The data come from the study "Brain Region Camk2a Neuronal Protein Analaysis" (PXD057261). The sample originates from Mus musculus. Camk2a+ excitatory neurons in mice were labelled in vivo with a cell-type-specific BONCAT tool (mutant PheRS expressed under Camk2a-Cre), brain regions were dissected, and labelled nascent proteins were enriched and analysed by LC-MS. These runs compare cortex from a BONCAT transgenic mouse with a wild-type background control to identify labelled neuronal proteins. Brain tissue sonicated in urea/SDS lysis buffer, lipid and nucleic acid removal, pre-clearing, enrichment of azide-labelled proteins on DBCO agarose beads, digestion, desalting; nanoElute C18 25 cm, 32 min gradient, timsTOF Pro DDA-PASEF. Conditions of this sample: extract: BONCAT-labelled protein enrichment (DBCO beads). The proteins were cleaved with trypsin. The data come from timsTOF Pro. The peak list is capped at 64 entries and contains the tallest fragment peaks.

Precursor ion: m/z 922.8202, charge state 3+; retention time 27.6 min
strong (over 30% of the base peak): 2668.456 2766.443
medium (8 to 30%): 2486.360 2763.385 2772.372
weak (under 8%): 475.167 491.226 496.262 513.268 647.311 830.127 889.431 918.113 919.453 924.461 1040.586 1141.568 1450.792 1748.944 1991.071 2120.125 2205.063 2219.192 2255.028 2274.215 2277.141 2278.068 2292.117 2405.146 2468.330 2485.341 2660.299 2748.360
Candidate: S[Phospho]LPLGVEELGQLPLAEGPC[Carbamidomethyl]GRPLRK (0.90)
Calculated mass: 2765.4299 Da; Mass error: +3.2 ppm; Share of listed intensity explained: 55%; Bonds covered: 8 of 24; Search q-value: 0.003; Protein match: Regulator of G-protein signaling 14 (Rgs14, P97492); Residues: 218-242; Species: Mus musculus
Assignments: 2766.443 precursor, 2486.360 y23, 2120.125 y19, 1450.792 y13, 1748.944 y16, 2219.192 y20, 1991.071 y18, 2468.330 y23-H2O, 491.226 b4, 1040.586 y9, 647.311 b6